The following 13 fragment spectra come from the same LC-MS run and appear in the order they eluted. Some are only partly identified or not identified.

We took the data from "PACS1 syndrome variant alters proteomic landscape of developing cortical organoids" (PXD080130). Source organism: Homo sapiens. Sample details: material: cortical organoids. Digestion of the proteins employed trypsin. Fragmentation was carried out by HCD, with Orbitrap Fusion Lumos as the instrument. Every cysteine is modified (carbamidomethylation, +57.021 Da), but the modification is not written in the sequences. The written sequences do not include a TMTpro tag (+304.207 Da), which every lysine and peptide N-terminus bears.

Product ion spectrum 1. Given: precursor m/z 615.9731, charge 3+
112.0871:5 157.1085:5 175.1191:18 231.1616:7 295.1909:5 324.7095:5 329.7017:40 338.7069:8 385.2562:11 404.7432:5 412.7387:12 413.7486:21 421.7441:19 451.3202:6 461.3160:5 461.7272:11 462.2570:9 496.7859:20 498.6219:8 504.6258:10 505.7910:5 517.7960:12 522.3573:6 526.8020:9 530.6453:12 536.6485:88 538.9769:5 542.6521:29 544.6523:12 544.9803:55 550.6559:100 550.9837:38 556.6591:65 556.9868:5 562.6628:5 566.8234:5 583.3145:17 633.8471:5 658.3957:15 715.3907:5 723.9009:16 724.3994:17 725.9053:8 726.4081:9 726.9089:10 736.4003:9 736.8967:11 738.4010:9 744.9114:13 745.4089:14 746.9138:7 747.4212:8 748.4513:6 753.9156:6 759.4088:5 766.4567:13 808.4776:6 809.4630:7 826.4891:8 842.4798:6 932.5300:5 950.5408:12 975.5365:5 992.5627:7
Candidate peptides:
1. RQS(ph)PS(ph)PSTRPIR [strong]
Modifications: phosphorylation on S3 and phosphorylation on S5
Chemical formula: C65[13C]7H127N23[15N]2O27P2
Calculated mass: 1844.8984 Da
Mass error: -0.5 ppm
From protein: Serine/arginine repetitive matrix protein 1 (SRRM1, Q8IYB3)
Location: 711-722
Labelled peaks: 175.1191 y1 | 385.2562 y3 | 826.4891 y7 | 413.7486 y7²⁺ | 461.3160 b1 | 231.1616 b1²⁺ | 295.1909 b2²⁺ | 157.1085 y1-H2O | 808.4776 y7-H2O | 809.4630 y7-NH3 | 404.7432 y7-H2O²⁺ | 992.5627 y9-H3PO4 | 496.7859 y9-H3PO4²⁺ | 658.3957 b3-H3PO4 | 329.7017 b3-H3PO4²⁺ | 461.7272 b5-H3PO4²⁺ | 583.3145 p-H3PO4³⁺ | 112.0871 imm R-NH3

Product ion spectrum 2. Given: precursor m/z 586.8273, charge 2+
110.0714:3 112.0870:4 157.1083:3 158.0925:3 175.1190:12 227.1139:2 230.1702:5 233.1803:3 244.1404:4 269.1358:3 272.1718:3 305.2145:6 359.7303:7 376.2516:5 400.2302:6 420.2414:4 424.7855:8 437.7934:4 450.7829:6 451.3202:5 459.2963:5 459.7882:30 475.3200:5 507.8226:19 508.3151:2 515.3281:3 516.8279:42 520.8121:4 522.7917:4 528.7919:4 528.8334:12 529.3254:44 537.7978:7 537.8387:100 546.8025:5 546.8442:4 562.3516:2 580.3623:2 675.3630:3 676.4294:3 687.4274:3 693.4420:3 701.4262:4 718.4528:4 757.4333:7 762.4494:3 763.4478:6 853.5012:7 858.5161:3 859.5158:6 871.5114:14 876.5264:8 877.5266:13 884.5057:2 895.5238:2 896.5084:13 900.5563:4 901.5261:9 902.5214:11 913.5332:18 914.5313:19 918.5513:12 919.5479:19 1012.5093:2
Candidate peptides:
1. AVSRLS(ph)R [very strong]
Modifications: phosphorylation on S6
Chemical formula: C40[13C]7H87N14[15N]2O16P
Calculated mass: 1171.6399 Da
Mass error: +0.1 ppm
Labelled peaks: 175.1190 y1 | 376.2516 b1 | 475.3200 b2 | 562.3516 b3 | 718.4528 b4 | 359.7303 b4²⁺ | 157.1083 y1-H2O | 158.0925 y1-NH3 | 244.1404 y2-H3PO4 | 701.4262 b4-NH3 | 900.5563 b6-H3PO4 | 450.7829 b6-H3PO4²⁺ | 537.8387 p-H3PO4²⁺ | 112.0870 imm R-NH3 | 305.2145 tag ion

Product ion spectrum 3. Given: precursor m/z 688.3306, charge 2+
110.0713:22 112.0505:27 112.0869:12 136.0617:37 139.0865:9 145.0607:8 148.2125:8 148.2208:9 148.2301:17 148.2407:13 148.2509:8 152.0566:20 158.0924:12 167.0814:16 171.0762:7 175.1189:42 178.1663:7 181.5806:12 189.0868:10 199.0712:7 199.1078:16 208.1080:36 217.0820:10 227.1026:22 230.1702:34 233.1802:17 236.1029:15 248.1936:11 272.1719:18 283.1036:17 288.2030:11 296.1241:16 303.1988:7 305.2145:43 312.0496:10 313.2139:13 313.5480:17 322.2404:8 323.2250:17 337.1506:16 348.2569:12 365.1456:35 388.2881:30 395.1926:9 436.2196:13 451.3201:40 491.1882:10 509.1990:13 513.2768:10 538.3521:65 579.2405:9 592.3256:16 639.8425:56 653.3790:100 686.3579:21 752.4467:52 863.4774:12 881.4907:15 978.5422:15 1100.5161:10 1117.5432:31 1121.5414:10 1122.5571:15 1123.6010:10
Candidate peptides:
1. TADAS(ph)NGSLR [moderate]
2. TADASNGS(ph)LR [very weak]
From protein: Rootletin (CROCC, Q5TZA2)
Location: 476-485
Labelled peaks, taking the likeliest candidate: 175.1189 y1 | 288.2030 y2 | 592.3256 b3 | 158.0924 y1-NH3 | 686.3579 y7-H3PO4 | 112.0869 imm R-NH3 | 305.2145 tag ion

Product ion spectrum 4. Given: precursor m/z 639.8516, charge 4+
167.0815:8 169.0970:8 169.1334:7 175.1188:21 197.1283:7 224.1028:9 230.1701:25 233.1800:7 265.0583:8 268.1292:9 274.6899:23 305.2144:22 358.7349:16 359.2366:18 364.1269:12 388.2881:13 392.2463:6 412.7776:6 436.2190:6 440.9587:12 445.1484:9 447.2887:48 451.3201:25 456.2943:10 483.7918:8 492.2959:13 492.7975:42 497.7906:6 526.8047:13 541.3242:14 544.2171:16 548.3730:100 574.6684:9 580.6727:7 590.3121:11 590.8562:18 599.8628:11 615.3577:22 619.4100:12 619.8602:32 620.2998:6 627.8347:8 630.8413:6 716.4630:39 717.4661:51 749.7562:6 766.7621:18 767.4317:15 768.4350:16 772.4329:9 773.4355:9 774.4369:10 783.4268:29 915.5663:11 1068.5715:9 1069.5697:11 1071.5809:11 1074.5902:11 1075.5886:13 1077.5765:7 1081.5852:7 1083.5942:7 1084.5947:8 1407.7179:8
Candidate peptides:
1. SKS(ph)PTISDKTSQER [very strong]
Modifications: phosphorylation on S3
Chemical formula: C87[13C]21H186N23[15N]6O38P
Calculated mass: 2555.3778 Da
Mass error: -0.2 ppm
From protein: Zinc finger protein 609 (ZNF609, O15014)
Location: 1311-1324
Labelled peaks: 175.1188 y1 | 620.2998 y5 | 526.8047 y6²⁺ | 627.8347 y8²⁺ | 783.4268 y11²⁺ | 392.2463 b1 | 412.7776 b2²⁺ | 447.2887 b3-H3PO4²⁺ | 1071.5809 b4-NH3 | 615.3577 p-H3PO4⁴⁺ | 305.2144 tag ion

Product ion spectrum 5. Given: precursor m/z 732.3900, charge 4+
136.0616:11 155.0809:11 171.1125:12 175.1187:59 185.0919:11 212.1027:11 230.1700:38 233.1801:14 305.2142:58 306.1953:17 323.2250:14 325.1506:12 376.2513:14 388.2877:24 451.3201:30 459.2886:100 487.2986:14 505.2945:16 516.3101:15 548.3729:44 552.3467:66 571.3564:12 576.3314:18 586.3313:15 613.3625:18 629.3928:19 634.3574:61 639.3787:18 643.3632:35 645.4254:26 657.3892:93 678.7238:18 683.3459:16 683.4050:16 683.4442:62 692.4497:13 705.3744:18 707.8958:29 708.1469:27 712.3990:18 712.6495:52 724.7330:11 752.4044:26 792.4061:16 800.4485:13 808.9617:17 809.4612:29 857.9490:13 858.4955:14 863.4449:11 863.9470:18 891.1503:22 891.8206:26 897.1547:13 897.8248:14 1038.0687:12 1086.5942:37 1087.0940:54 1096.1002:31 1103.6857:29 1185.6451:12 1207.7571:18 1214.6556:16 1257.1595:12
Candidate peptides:
1. PGPTPSGTNVGSSGRS(ph)PSKAVAAR [moderate]
2. PGPTPSGTNVGS(ph)SGRSPSKAVAAR [very weak]
From protein: Protein transport protein Sec61 subunit beta (SEC61B, P60468)
Location: 2-25
Labelled peaks, taking the likeliest candidate: 175.1187 y1 | 487.2986 y5 | 1103.6857 y8 | 552.3467 y8²⁺ | 857.9490 y14²⁺ | 459.2886 b2 | 657.3892 b4 | 808.9617 y14-H3PO4²⁺ | 858.4955 y15-H3PO4²⁺ | 1038.0687 y19-H3PO4²⁺ | 1086.5942 y20-H3PO4²⁺ | 1185.6451 y22-H3PO4²⁺ | 639.3787 b4-H2O | 863.4449 b16-H3PO4²⁺ | 629.3928 a4 | 707.8958 p-H3PO4⁴⁺ | 305.2142 tag ion | 708.1469 p-H3PO4⁴⁺ M+1 | 809.4612 y14-H3PO4²⁺ M+1 | 863.9470 b16-H3PO4²⁺ M+1 | 1087.0940 y20-H3PO4²⁺ M+1

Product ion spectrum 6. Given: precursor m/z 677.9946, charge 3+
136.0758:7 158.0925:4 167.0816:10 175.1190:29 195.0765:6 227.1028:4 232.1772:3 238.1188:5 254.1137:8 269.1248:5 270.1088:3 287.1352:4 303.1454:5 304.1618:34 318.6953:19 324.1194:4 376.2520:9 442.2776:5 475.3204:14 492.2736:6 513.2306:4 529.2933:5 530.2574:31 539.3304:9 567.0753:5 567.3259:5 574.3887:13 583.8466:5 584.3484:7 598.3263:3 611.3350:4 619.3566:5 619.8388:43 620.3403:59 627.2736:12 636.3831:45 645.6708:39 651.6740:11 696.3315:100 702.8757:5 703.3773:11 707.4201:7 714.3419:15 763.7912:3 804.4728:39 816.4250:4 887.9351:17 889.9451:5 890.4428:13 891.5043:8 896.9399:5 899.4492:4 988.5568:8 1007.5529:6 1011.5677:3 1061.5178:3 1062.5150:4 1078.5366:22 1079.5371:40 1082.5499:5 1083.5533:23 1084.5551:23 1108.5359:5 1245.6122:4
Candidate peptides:
1. AVVYRETDPS(ph)PEER [strong]
Modifications: phosphorylation on S10
Chemical formula: C78[13C]7H136N21[15N]2O32P
Calculated mass: 2030.9635 Da
Mass error: -0.7 ppm
From protein: Band 4.1-like protein 1 (EPB41L1, Q9H4G0)
Location: 861-874
Labelled peaks: 175.1190 y1 | 304.1618 y2 | 530.2574 y4 | 376.2520 b1 | 475.3204 b2 | 574.3887 b3 | 619.8388 b8²⁺ | 158.0925 y1-NH3 | 287.1352 y2-NH3 | 513.2306 y4-NH3 | 696.3315 y6-H3PO4 | 702.8757 b10-H3PO4²⁺ | 136.0758 imm Y | 620.3403 b8²⁺ M+1

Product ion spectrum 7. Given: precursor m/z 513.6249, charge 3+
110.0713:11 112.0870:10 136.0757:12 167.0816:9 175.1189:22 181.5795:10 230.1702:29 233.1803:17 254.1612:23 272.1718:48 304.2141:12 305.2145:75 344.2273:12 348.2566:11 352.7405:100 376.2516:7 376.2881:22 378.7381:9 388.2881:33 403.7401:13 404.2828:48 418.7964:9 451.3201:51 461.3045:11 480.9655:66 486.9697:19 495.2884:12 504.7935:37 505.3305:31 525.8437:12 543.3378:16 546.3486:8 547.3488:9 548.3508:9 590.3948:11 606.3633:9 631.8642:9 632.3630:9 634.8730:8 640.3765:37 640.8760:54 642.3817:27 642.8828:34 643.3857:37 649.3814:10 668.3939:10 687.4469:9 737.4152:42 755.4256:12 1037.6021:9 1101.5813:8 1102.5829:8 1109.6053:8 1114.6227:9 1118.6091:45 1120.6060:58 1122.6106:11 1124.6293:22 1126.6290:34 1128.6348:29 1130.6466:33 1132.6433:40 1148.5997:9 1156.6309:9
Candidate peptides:
1. VTYS(ph)PRK [very strong]
Modifications: phosphorylation on S4
Chemical formula: C54[13C]14H114N13[15N]4O20P
Calculated mass: 1537.8515 Da
Mass error: +0.9 ppm
From protein: Ubiquitin carboxyl-terminal hydrolase 47 (USP47, Q96K76)
Location: 1350-1356
Labelled peaks: 451.3201 y1 | 304.2141 y2²⁺ | 352.7405 y3²⁺ | 404.2828 b1 | 505.3305 b2 | 668.3939 b3 | 590.3948 y2-NH3 | 687.4469 y3-NH3 | 344.2273 y3-NH3²⁺ | 1037.6021 y6-H3PO4 | 737.4152 b4-H3PO4 | 376.2881 a1 | 480.9655 p-H3PO4³⁺ | 112.0870 imm R-NH3 | 136.0757 imm Y | 305.2145 tag ion

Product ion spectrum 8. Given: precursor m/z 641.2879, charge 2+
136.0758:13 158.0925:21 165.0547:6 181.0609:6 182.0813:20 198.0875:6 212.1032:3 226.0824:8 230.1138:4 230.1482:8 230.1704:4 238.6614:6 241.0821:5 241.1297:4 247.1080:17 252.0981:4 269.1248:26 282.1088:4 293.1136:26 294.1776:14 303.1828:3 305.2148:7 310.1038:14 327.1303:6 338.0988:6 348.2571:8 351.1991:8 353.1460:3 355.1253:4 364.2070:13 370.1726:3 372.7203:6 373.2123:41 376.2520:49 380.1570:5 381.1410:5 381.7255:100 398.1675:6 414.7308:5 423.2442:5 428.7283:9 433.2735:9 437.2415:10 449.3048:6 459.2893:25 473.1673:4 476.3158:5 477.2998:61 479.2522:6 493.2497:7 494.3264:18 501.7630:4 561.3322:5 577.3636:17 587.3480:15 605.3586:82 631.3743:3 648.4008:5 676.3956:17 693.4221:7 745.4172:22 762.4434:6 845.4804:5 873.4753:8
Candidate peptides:
1. ATQAS(ph)QEY [very strong]
Modifications: phosphorylation on S5
Chemical formula: C45[13C]7H82N11[15N]2O22P
Calculated mass: 1280.5611 Da
Mass error: +0.2 ppm
From protein: Histone H2AX (H2AX, P16104)
Location: 136-143
Labelled peaks: 182.0813 y1 | 376.2520 b1 | 477.2998 b2 | 605.3586 b3 | 676.3956 b4 | 293.1136 y2-H2O | 459.2893 b2-H2O | 587.3480 b3-H2O | 745.4172 b5-H3PO4 | 873.4753 b6-H3PO4 | 348.2571 a1 | 449.3048 a2 | 577.3636 a3 | 648.4008 a4 | 212.1032 internal-TQ-H2O | 230.1138 internal-TQ | 136.0758 imm Y | 305.2148 tag ion

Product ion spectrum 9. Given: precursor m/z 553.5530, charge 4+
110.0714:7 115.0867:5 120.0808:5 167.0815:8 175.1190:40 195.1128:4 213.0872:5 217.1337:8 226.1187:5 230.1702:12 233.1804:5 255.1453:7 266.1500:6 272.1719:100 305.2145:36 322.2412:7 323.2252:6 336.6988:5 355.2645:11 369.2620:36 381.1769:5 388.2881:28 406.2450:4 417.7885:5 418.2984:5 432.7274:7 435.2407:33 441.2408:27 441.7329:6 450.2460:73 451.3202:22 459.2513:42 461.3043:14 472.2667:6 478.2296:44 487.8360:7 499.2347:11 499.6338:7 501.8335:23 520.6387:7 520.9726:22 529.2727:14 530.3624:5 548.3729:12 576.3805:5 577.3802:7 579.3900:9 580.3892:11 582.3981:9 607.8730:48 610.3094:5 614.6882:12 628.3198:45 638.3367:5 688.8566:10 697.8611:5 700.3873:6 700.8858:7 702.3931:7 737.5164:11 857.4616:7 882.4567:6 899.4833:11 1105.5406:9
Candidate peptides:
1. KPPAPDPFARSS(ph)PR [moderate]
2. KPPAPDPFARS(ph)SPR [very weak]
From protein: Rho-associated protein kinase 2 (ROCK2, O75116)
Location: 1351-1364
Labelled peaks, taking the likeliest candidate: 175.1190 y1 | 272.1719 y2 | 499.2347 y8²⁺ | 737.5164 b1 | 369.2620 b1²⁺ | 417.7885 b2²⁺ | 501.8335 b4²⁺ | 607.8730 b6²⁺ | 255.1453 y2-NH3 | 899.4833 y8-H3PO4 | 450.2460 y8-H3PO4²⁺ | 688.8566 y13-H3PO4²⁺ | 266.1500 internal-PPA | 381.1769 internal-PAPD | 472.2667 internal-PFAR | 478.2296 internal-PPAPD | 120.0808 imm F | 305.2145 tag ion

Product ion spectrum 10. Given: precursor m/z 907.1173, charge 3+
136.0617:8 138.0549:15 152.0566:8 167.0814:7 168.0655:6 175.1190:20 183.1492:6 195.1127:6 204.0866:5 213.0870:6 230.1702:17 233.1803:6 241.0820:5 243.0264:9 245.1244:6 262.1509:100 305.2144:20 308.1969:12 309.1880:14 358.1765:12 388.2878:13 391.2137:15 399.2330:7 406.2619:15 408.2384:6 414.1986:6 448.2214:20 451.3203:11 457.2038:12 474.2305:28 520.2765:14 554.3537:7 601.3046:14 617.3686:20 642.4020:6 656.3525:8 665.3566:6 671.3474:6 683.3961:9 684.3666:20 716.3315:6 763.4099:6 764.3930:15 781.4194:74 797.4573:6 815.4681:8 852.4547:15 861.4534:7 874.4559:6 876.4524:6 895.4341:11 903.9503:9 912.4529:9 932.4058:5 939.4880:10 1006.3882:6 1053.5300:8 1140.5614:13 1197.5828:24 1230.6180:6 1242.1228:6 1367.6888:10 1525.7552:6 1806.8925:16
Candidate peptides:
1. SRS(ph)PTPPSSAGLGSNSAPPIPDSR [moderate]
2. S(ph)RSPTPPSSAGLGSNSAPPIPDSR [very weak]
From protein: Calcium homeostasis endoplasmic reticulum protein (CHERP, Q8IWX8)
Location: 815-838
Labelled peaks, taking the likeliest candidate: 175.1190 y1 | 262.1509 y2 | 474.2305 y4 | 684.3666 y6 | 781.4194 y7 | 391.2137 y7²⁺ | 852.4547 y8 | 939.4880 y9 | 1053.5300 y10 | 1140.5614 y11 | 1197.5828 y12 | 1367.6888 y14 | 1525.7552 y16 | 1806.8925 y19 | 903.9503 y19²⁺ | 358.1765 b3²⁺ | 245.1244 y2-NH3 | 457.2038 y4-NH3 | 763.4099 y7-H2O | 764.3930 y7-NH3 | 617.3686 b3-H3PO4 | 309.1880 b3-H3PO4²⁺ | 815.4681 b5-H3PO4 | 895.4341 b5-H2O | 408.2384 b5-H3PO4²⁺ | 448.2214 b5-H2O²⁺ | 656.3525 b11-H3PO4²⁺ | 874.4559 p-H3PO4³⁺ | 195.1127 internal-PP | 213.0870 internal-PD | 308.1969 internal-PPI | 520.2765 internal-PPIPD | 305.2144 tag ion

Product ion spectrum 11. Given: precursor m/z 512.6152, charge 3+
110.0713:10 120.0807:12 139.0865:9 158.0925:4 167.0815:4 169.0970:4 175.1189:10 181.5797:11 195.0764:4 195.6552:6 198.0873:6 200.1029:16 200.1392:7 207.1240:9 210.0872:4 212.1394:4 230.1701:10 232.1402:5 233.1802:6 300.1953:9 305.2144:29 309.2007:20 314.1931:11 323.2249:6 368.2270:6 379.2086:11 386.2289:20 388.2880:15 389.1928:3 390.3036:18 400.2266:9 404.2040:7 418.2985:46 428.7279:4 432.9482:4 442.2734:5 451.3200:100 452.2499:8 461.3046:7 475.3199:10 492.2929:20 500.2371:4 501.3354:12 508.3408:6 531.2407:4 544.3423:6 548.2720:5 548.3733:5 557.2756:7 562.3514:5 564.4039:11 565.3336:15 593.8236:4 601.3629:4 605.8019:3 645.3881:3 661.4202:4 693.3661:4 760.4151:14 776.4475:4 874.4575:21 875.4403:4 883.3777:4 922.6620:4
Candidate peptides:
1. IGST(ph)DNIK [moderate]
2. IGS(ph)TDNIK [very weak]
From protein: Microtubule-associated protein 2 (MAP2, P11137)
Location: 1677-1684
Labelled peaks, taking the likeliest candidate: 451.3200 y1 | 564.4039 y2 | 418.2985 b1 | 475.3199 b2 | 562.3514 b3 | 661.4202 y3-NH3 | 776.4475 y4-NH3 | 544.3423 b3-H2O | 645.3881 b4-H3PO4 | 760.4151 b5-H3PO4 | 874.4575 b6-H3PO4 | 390.3036 a1 | 305.2144 tag ion

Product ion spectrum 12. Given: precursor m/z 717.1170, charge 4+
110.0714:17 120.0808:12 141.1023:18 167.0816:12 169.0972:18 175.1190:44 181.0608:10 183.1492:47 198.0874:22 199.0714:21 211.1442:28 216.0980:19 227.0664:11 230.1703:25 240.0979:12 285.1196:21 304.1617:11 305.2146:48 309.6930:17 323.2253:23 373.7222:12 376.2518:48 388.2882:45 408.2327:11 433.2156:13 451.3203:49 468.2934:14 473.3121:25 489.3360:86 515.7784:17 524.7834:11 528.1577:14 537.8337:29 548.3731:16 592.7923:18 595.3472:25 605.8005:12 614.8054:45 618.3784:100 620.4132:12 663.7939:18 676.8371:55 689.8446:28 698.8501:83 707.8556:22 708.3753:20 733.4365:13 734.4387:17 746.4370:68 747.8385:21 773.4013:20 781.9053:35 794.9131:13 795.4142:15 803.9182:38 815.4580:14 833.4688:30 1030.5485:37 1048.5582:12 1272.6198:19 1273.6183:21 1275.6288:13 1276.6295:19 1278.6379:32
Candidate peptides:
1. ALEQSQSLPLPAPTSTS(ph)PSRGNSR [weak]
2. ALEQSQSLPLPAPTS(ph)TSPSRGNSR [very weak]
3. ALEQSQSLPLPAPT(ph)STSPSRGNSR [very weak]
4. ALEQSQSLPLPAPTST(ph)SPSRGNSR [very weak]
From protein: Guanine nucleotide exchange factor DBS (MCF2L, O15068)
Location: 959-982
Labelled peaks, taking the likeliest candidate: 175.1190 y1 | 433.2156 y4 | 773.4013 y7 | 663.7939 y12²⁺ | 747.8385 y14²⁺ | 376.2518 b1 | 489.3360 b2 | 618.3784 b3 | 746.4370 b4 | 833.4688 b5 | 1048.5582 b7 | 614.8054 y12-H3PO4²⁺ | 698.8501 y14-H3PO4²⁺ | 803.9182 y16-H3PO4²⁺ | 815.4580 b5-H2O | 1030.5485 b7-H2O | 305.2146 tag ion

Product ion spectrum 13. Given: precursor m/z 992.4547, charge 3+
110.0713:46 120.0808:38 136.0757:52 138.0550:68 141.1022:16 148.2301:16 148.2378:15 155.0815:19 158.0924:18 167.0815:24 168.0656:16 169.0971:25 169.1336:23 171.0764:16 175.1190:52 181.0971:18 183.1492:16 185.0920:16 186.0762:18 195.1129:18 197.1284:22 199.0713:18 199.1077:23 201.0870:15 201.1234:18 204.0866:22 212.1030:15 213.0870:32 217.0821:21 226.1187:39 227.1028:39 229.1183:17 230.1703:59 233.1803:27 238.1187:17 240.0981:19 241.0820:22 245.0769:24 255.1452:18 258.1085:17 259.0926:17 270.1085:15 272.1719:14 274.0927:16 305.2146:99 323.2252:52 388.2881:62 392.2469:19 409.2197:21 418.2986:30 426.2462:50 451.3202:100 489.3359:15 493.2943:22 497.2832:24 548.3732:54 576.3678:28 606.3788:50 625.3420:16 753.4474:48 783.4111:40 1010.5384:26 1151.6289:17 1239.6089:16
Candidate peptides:
1. STLFLS(ph)TDAGDEDGGDGGLGTGAAPGPR [moderate]
2. STLFLST(ph)DAGDEDGGDGGLGTGAAPGPR [very weak]
From protein: SH3 and multiple ankyrin repeat domains protein 1 (SHANK1, Q9Y566)
Location: 1254-1281
Labelled peaks, taking the likeliest candidate: 175.1190 y1 | 272.1719 y2 | 426.2462 y4 | 497.2832 y5 | 625.3420 y7 | 783.4111 y9 | 1010.5384 y12 | 1239.6089 y15 | 392.2469 b1 | 493.2943 b2 | 606.3788 b3 | 753.4474 b4 | 158.0924 y1-NH3 | 255.1452 y2-NH3 | 409.2197 y4-NH3 | 1151.6289 b8-H3PO4 | 226.1187 internal-APG | 120.0808 imm F | 305.2146 tag ion